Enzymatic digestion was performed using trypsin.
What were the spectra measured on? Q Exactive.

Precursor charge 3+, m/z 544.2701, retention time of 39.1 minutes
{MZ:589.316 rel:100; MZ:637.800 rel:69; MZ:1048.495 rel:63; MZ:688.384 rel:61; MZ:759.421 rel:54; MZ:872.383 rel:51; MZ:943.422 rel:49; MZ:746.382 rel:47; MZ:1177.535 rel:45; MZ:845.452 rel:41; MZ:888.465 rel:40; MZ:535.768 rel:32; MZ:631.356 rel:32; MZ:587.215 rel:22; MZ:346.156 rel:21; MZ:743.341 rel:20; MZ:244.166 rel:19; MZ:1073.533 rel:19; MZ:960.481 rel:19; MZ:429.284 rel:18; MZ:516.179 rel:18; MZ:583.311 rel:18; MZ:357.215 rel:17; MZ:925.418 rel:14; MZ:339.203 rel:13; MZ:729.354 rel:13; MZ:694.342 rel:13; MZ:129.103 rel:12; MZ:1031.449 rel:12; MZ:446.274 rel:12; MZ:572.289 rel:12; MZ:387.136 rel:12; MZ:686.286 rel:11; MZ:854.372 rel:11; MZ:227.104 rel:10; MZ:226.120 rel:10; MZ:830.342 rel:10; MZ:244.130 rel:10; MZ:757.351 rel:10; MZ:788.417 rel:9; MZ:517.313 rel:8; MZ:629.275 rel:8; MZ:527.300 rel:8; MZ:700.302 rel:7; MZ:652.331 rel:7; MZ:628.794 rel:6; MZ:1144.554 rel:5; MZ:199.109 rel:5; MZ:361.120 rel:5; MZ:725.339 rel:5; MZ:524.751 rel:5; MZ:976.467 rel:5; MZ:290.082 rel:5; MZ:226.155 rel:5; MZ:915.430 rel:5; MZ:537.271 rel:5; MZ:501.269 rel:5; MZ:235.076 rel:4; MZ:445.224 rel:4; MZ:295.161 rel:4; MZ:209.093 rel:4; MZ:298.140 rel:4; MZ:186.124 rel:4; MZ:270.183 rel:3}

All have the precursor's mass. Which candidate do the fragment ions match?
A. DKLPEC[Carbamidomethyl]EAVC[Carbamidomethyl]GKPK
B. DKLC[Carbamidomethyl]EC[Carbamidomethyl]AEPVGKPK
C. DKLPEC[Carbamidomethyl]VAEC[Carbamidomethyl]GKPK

Selected: A, DKLPEC[Carbamidomethyl]EAVC[Carbamidomethyl]GKPK.

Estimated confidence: 99%
Ions assigned:
m/z 129.103: y1-H2O
m/z 186.124: int GK
m/z 226.120: b2-H2O
m/z 226.155: y2-H2O
m/z 227.104: b2-NH3
m/z 244.130: b2
m/z 244.166: y2
m/z 290.082: int EC[Carbamidomethyl]
m/z 295.161: y5++
m/z 339.203: b3-H2O
m/z 346.156: int C[Carbamidomethyl]GK
m/z 357.215: b3
m/z 361.120: int C[Carbamidomethyl]EA
m/z 387.136: int PEC[Carbamidomethyl]
m/z 429.284: y4
m/z 445.224: int VC[Carbamidomethyl]GK
m/z 516.179: int PEC[Carbamidomethyl]E
m/z 524.751: y9++
m/z 572.289: y5-NH3
m/z 583.311: b5
m/z 587.215: int PEC[Carbamidomethyl]EA
m/z 589.316: y5
m/z 628.794: y11-H2O++
m/z 637.800: y11++
m/z 686.286: int PEC[Carbamidomethyl]EAV
m/z 688.384: y6
m/z 694.342: y12++
m/z 725.339: b6-H2O
m/z 743.341: b6
m/z 759.421: y7
m/z 854.372: b7-H2O
m/z 872.383: b7
m/z 888.465: y8
m/z 915.430: a8
m/z 925.418: b8-H2O
m/z 943.422: b8
m/z 1048.495: y9
m/z 1177.535: y10